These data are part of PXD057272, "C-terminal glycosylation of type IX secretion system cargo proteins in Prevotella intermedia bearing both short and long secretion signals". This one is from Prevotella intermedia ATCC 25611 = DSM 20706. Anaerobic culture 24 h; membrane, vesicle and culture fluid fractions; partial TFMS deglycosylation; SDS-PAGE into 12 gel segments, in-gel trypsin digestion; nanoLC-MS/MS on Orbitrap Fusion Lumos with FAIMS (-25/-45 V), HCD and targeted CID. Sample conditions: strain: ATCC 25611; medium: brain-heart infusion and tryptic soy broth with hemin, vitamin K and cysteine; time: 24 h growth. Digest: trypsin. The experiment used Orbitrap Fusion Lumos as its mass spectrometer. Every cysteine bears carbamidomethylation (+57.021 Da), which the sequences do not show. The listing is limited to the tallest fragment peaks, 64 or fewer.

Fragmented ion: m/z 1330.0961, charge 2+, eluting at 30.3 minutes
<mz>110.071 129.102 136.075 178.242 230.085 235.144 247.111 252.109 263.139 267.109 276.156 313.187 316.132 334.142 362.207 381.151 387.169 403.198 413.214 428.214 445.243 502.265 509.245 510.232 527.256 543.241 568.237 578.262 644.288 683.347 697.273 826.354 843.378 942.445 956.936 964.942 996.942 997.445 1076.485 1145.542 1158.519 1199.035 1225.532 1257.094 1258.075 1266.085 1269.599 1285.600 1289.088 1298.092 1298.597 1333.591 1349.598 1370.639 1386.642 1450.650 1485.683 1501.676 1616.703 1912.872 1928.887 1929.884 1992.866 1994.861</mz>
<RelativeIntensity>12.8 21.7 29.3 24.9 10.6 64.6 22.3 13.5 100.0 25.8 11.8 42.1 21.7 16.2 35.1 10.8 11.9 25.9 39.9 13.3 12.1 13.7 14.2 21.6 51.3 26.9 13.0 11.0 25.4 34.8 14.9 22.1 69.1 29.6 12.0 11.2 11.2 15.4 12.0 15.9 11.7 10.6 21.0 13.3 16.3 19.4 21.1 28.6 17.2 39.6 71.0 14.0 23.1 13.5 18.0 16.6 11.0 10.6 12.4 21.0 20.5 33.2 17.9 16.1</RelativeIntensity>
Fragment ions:
* 276.156 = y2 +EK
* 413.214 = y3 +H
* 527.256 = y4 +N
* 683.347 = y6 +GV
* 843.378 = y7 +C
* 942.445 = y8 +V
* 1349.598 = y11 +PM(diox)F
* 1450.650 = y12 +T
* 1992.866 = y17
* 996.942 = y17++
* 1199.035 = y21++
* 263.139 = b2 +YV
* 362.207 = b3 +V
* 509.245 = b4 +M(ox)
* 129.102 = y1-H2O
* 510.232 = y4-NH3
* 826.354 = y7-NH3
* 445.243 = b4-CH4SO
* 578.262 = b5-H2O
* 1145.542 = b11-CH4SO
* 235.144 = a2
* 1298.092 = parent-CH4SO++
* 247.111 = int(VM(ox))
* 252.109 = int(NH)
* 267.109 = int(HE)
* 313.187 = int(PSK)
* 316.132 = int(VM(ox)S-H2O)
* 334.142 = int(VM(ox)S)
* 381.151 = int(NHE)
* 428.214 = int(PSKD)
* 543.241 = int(PSKDD)
* 644.288 = int(PSKDDT)
* 110.071 = immonium H
* 136.075 = immonium Y
* 997.445 = y17++ isotope
* 1298.597 = parent-CH4SO++ isotope
Match: YVVM(ox)SAPSKDDTPM(diox)FVCGVNHEK - 0.85; alternatively something unlisted - 0.15
Modified residues: oxidation on M4 and dioxidation on M14
Formula: C113H175N29O39S3
Calculated monoisotopic mass: 2658.1764 Da
Mass error: +0.5 ppm
Intensity explained: 69%
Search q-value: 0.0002
Neutral mass: 2658.178 Da
Order not fixed by the main ion series: Y1-V2, S5-A6, P7-D11, P13-F15, G18-V19, E22-K23